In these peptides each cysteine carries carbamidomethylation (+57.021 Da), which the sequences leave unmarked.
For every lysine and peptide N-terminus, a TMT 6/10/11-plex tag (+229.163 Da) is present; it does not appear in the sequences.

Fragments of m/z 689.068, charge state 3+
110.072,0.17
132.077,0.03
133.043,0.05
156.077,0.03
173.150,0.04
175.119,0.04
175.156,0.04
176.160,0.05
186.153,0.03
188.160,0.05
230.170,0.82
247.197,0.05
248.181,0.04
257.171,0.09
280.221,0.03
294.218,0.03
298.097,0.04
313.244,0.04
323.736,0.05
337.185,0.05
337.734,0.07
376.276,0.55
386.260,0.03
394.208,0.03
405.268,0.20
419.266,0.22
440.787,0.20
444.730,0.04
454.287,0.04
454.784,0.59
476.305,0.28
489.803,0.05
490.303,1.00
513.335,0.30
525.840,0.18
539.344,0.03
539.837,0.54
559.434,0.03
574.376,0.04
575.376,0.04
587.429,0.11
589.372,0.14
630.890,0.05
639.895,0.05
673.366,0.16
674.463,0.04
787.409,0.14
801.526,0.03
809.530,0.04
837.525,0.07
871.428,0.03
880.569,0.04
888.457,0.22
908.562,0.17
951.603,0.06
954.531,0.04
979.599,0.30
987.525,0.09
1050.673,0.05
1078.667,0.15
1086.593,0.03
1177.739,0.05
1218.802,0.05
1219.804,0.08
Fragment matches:
ion	m/z
y1	376.276
y2	513.335
y2++	257.171
y3	673.366
y3++	337.185
y4	787.409
y4++	394.208
y5	888.457
y5++	444.730
y6	987.525
y7	1086.593
b1	587.429
b1++	294.218
b2	674.463
b2++	337.734
b3	837.525
b3++	419.266
b4	908.562
b4++	454.784
b5	979.599
b5++	490.303
b6	1078.667
b6++	539.837
b7	1177.739
b7++	589.372
b8++	639.895
y5-NH3	871.428
b8-H2O++	630.890
a1	559.434
a3	809.530
a4	880.569
a5	951.603
a6	1050.673
internal-CH	298.097
H immonium	110.072
C(cam) immonium	133.043
cleaved tag	230.170
Candidates, best first:
- KSYAAVVTNCHK (almost certain, 99%)
Modified residues: only the fixed ones; Molecular formula: C83[13C]12H156N21[15N]3O24S; Calculated monoisotopic mass: 2064.1759 Da; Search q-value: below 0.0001; Order not shown by the fragments: none

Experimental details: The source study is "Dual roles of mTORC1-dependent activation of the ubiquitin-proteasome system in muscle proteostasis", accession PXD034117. The sample material stems from Mus musculus. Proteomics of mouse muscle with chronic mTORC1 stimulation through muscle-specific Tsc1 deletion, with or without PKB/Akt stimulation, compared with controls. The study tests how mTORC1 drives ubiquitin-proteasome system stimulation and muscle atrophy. The sample: material: skeletal muscle. enzyme=trypsin. Acquired on Q Exactive HF.